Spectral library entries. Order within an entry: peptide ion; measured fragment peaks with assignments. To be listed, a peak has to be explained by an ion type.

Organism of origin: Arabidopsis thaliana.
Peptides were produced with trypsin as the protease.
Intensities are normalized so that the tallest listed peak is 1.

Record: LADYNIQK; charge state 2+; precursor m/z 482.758
BEGIN PEAKS
147.113   0.19 y1;
157.134   0.46 a2;
185.129   0.22 b2;
258.145   0.20 y2-NH3;
275.171   0.21 y2;
393.139   0.17 int. DYN;
502.294   0.23 y4;
665.355   0.20 y5;
780.394   1.00 y6;
851.429   0.92 y7
END PEAKS
Reliability: confident

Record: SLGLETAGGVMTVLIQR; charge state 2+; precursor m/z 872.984
BEGIN PEAKS
143.117   0.08 int. LG-CO;
171.112   0.07 int. LG;
173.126   0.14 a2;
175.118   0.05 y1;
201.124   0.12 b2;
243.133   0.04 int. LE;
258.143   0.27 b3;
285.154   0.06 int. AGGV;
300.154   0.03 int. GLE;
303.176   0.07 y2;
343.232   0.09 a4;
353.216   0.04 b4-H2O;
371.227   0.06 b4;
416.258   0.07 y3;
472.275   0.03 a5;
482.258   0.03 b5-H2O;
500.269   0.03 b5;
529.342   0.14 y4;
583.306   0.02 b6-H2O;
628.412   0.05 y5;
654.338   0.05 b7-H2O;
768.381   0.03 b9-H2O;
860.498   0.32 y7;
867.454   0.02 b10-H2O;
959.561   0.12 y8;
1016.587   0.25 y9;
1073.607   1.00 y10;
1144.645   0.53 y11;
1227.689   0.03 y12-H2O;
1245.693   0.68 y12;
1356.715   0.07 y13-H2O;
1374.733   0.51 y13;
1544.833   0.09 y15
END PEAKS
Reliability: confident